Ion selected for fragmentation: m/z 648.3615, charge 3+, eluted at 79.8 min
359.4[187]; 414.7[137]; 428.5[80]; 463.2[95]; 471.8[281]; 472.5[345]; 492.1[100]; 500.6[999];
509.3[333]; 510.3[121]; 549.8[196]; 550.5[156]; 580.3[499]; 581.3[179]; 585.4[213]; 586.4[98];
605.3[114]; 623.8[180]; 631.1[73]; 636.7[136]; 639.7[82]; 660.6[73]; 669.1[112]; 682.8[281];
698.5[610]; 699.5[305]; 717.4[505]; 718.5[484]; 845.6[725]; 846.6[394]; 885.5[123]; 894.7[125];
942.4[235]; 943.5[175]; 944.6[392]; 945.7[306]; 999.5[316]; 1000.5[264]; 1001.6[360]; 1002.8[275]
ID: [TMT6plex]-LELIFVGPQHAGNYR
Estimated confidence: 99%
Lower-ranked matches: none close
Error: -0.1 ppm
Matched intensity: 69%
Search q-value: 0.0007
Protein: Alpha-1B-glycoprotein (A1BG, P04217)
Protein's organism: Homo sapiens
Termini: one end was not made by the enzyme
Residues whose order the peaks leave open: L1-L3, P8-Q9, G12-R15
Interpreted peaks:
359.4[187] [y6++]; 414.7[137] [?]; 428.5[80] [?]; 463.2[95] [?]; 471.8[281] [y8++]; 472.5[345] [?]; 492.1[100] [?]; 500.6[999] [y9++];
509.3[333] [y4]; 510.3[121] [y4 13C]; 549.8[196] [y10++ or b8++]; 550.5[156] [?]; 580.3[499] [y5]; 581.3[179] [y5 13C]; 585.4[213] [b3]; 586.4[98] [b3 13C];
605.3[114] [?]; 623.8[180] [?]; 631.1[73] [?]; 636.7[136] [?]; 639.7[82] [?]; 660.6[73] [?]; 669.1[112] [?]; 682.8[281] [b10++];
698.5[610] [b4]; 699.5[305] [b4 13C]; 717.4[505] [y6]; 718.5[484] [?]; 845.6[725] [b5]; 846.6[394] [b5 13C]; 885.5[123] [?]; 894.7[125] [?];
942.4[235] [y8]; 943.5[175] [y8 13C]; 944.6[392] [b6]; 945.7[306] [?]; 999.5[316] [y9]; 1000.5[264] [?]; 1001.6[360] [b7]; 1002.8[275] [?]

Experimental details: Sample source (organism): Homo sapiens. BALF supernatant filtered, concentrated, albumin/IgG depleted, acetone precipitated, FASP trypsin digestion, TMT 10-plex labelling, pooled, C18 StageTip high-pH fractionation (10 fractions); nanoLC C18, Orbitrap Fusion Lumos, positive DDA SPS-MS3. Conditions of this sample: material: bronchoalveolar lavage fluid supernatant; mixed groups: active TB pretreatment and end of treatment in one TMT set; extract: albumin and IgG depleted, C18 StageTip fractionated peptides; fraction: fraction 8. Protease: trypsin. Instrument: Orbitrap Fusion Lumos, CID. Fragment tolerance: 0.5 m/z.